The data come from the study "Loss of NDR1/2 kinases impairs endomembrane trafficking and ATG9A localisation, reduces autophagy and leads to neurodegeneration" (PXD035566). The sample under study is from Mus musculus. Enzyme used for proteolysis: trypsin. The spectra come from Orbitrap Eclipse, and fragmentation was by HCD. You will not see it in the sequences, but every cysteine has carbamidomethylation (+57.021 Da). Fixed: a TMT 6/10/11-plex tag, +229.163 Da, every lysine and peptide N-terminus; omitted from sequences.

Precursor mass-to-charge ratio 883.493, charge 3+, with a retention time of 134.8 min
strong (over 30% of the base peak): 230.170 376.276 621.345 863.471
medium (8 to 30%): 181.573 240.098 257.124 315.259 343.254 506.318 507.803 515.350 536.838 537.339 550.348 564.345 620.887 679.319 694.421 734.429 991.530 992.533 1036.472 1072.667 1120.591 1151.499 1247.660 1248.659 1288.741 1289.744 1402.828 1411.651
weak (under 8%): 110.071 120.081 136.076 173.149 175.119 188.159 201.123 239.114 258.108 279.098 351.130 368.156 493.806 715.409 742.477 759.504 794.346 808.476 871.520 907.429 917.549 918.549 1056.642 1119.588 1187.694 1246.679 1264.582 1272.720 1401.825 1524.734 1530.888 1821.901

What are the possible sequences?
LYDIEQQQITDALENIRK
Match probability: 0.99

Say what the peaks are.
y1 376.28
y4 759.50
y7 1072.67
y7^2+ 536.84
y8 1187.69
y9 1288.74
y10 1401.83
b1 343.25
b2 506.32
b3 621.35
b4 734.43
b5 863.47
b6 991.53
b7 1119.59
y2-NH3 515.35
y4-NH3 742.48
y5-NH3 871.52
a1 315.26
imm. Y 136.08
cleaved tag 230.17
y7^2+ 13C 537.34
b6 13C 992.53
b7 13C 1120.59
y10 13C 1402.83